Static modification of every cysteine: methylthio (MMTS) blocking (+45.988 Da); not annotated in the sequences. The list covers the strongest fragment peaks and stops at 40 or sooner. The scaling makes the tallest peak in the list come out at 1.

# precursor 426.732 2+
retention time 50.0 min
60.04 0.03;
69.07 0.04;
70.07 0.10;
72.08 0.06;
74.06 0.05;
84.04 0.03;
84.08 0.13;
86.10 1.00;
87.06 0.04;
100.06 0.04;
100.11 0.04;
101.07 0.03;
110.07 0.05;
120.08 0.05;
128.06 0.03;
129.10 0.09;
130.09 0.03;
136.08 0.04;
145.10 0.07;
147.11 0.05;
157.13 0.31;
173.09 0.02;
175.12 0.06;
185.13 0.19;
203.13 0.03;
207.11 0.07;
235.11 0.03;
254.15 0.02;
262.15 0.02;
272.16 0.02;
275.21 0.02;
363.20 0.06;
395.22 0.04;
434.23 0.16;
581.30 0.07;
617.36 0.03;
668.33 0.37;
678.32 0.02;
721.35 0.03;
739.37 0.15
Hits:
* IASFATSR | 99%
Chemical formula: C37H61N11O12; Intensity explained: 75%; Cleavages seen: 7 of 7; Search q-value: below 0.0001; Source protein: Uncharacterized protein YMR160W (YMR160W, Q03823); Organism: Saccharomyces cerevisiae; Neutral mass: 851.449 Da
Peak annotations: y1 +R 175.12 | y2 +S 262.15 | y3 +T 363.20 | y4 +A 434.23 | y5 +F 581.30 | y6 +S 668.33 | y7 +A 739.37 | b2 +IA 185.13 | b3 +S 272.16 | y7-H2O 721.35 | b3-H2O 254.15 | a2 157.13 | int. AT-CO 145.10 | int. AT 173.09 | int. SF-CO 207.11 | int. SF 235.11 | imm. S 60.04 | imm. T 74.06 | imm. L/I 86.10 | imm. F 120.08

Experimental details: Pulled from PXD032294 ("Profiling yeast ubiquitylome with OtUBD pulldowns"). Source species: Saccharomyces cerevisiae. Recorded for this sample: material: whole cell lysate, affinity pulldown eluate; medium: YPD; time: mid-exponential phase. Digestion: trypsin. What were the spectra measured on? Q Exactive.